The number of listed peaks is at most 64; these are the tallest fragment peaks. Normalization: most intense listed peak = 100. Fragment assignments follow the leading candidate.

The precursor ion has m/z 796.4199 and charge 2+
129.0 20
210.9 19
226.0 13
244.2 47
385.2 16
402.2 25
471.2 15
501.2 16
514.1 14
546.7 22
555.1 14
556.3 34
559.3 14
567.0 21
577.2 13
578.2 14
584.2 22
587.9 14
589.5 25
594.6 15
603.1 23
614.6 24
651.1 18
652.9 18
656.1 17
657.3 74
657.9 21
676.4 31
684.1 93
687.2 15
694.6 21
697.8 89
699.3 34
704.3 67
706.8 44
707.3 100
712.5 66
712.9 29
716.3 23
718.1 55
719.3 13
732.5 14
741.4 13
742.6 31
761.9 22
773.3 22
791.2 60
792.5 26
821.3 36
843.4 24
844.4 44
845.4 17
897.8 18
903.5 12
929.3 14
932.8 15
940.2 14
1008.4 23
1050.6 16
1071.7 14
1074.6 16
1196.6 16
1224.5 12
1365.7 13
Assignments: 244.2 is y2 | 402.2 is y4 | 501.2 is y5 | 1008.4 is y9 | 732.5 is y13^2 | 471.2 is b4 | 584.2 is b5 | 129.0 is y1-18 | 226.0 is y2-18 | 385.2 is y4-17 | 210.9 is b2-17 | 843.4 is b7-18 | 844.4 is b7-17 | 1074.6 is b9-17 | 556.3 is a5
Suggested sequence: KVNELYNETVSAPK [99%]
Modified residues: none; Precursor error: -0.1 ppm; Share of listed intensity explained: 20%; Cleavages seen: 6 of 13; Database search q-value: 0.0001; Organism: Trichodesmium erythraeum; Stretches of unproven order: V2-E4, Y6-T9, S11-A12, P13-K14

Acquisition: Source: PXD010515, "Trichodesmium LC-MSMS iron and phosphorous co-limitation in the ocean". Organism: Trichodesmium erythraeum IMS101. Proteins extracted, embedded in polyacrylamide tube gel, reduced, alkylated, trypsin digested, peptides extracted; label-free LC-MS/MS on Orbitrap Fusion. The sample: strain: IMS101. Proteins were subjected to digestion with trypsin. What were the spectra measured on? Orbitrap Fusion. Fragment masses are of low resolution, good to about 0.5 m/z.